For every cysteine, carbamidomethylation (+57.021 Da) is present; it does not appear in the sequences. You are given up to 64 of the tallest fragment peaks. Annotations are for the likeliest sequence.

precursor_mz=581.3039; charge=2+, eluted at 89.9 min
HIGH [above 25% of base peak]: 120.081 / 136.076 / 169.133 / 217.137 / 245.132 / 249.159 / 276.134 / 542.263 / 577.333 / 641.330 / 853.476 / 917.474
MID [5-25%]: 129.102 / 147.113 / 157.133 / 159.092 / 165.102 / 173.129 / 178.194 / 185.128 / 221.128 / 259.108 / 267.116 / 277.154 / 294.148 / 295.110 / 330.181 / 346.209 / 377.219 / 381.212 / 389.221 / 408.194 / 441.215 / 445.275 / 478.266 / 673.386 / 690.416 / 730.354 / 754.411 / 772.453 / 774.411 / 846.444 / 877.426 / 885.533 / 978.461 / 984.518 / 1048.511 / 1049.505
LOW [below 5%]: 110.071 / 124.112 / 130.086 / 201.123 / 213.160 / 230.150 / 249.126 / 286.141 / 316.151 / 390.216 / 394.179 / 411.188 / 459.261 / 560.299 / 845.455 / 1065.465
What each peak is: y1 +K at 147.113; y2 +M[Oxidation] at 294.148; y3 +F at 441.215; y4 +T at 542.263; y5 +V at 641.330; y6 +I at 754.411; y7 +Y at 917.474; y8 +M at 1048.511; b2 +LM at 245.132; b3 +Y at 408.194; y1-H2O at 129.102; y1-NH3 at 130.086; y2-CH4SO at 230.150; y3-CH4SO at 377.219; y4-CH4SO at 478.266; y5-CH4SO at 577.333; y6-CH4SO at 690.416; y7-CH4SO at 853.476; y8-CH4SO at 984.518; a2 at 217.137; internal-VT-CO at 173.129; internal-VT at 201.123; internal-IV at 213.160; internal-YI-CO at 249.159; internal-MY-CO at 267.116; internal-YI at 277.154; internal-MY at 295.110; Imm-F at 120.081; Imm-Y at 136.076
Assignment: LMYIVTFM[Oxidation]K (99%)
Modified residues: oxidation on M8
Theoretical neutral mass: 1160.5974 Da
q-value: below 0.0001
From protein: Retinol dehydrogenase 10 (RDH10, Q8IZV5)
Position in protein: 292-300
Looks chimeric with: FQLVLDVAQK [z=2] - b2 at 276.134; y3 at 346.209; y4 at 445.275; y5 at 560.299; y6 at 673.386; y7 at 772.453; y8 at 885.533

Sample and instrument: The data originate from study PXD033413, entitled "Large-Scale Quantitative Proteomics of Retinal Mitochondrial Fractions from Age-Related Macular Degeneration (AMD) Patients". The sample derives from Homo sapiens. The sample: material: retinal pigment epithelium, organelle-enriched fraction; clinical group: no AMD (Minnesota Grading System stage 1). For digestion, trypsin was used. For these measurements the instrument was Orbitrap Fusion Lumos.